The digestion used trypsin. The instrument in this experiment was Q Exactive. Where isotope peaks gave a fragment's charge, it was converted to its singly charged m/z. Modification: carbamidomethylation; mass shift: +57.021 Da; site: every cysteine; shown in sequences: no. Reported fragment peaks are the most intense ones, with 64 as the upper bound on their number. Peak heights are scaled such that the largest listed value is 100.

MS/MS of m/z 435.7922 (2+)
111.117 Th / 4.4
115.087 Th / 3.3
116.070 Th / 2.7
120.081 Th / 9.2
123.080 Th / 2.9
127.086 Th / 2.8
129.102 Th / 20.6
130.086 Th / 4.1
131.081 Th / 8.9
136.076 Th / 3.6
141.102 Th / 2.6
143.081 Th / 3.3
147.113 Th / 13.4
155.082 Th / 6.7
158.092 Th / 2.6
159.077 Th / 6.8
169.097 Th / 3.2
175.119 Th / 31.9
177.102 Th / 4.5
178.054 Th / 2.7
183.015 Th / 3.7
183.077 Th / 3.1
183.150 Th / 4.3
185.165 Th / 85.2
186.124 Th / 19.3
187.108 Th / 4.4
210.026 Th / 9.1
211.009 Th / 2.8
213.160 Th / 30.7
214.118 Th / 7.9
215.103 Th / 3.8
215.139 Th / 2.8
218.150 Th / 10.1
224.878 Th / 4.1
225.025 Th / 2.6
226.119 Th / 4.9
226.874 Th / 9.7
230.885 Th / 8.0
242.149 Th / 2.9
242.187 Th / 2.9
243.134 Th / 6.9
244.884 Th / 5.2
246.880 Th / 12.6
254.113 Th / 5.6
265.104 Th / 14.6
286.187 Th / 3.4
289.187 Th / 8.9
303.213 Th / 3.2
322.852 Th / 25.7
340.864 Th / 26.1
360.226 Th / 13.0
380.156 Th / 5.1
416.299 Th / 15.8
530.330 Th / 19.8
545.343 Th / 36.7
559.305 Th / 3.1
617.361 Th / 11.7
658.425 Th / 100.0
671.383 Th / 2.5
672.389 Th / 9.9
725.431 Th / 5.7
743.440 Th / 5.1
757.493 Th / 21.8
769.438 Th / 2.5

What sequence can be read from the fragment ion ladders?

Neutral mass 869.570 Da (precursor m/z 435.7922, 2+).

y ions: C-terminus first, starting mass water plus a proton (19.018):
y1 175.119: +156.101 = R
y2 303.213: +128.094 = K
y3 416.299: +113.086 = L/I
y4 545.343: +129.044 = E
y5 658.425: +113.082 = L/I
y6 757.493: +99.068 = V
How far from the last y ion to MH+? 113.08 = L/I

It matches IVIELKR, which is 869.570 Da by calculation. Note that the steps do not separate L from I.

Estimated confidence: 99%
Matched peaks:
158.092  y1-NH3
175.119  y1
185.165  a2
213.160  b2
215.139  int IE-CO
242.187  int LK
243.134  int IE
286.187  y2-NH3
303.213  y2
416.299  y3
545.343  y4
658.425  y5
757.493  y6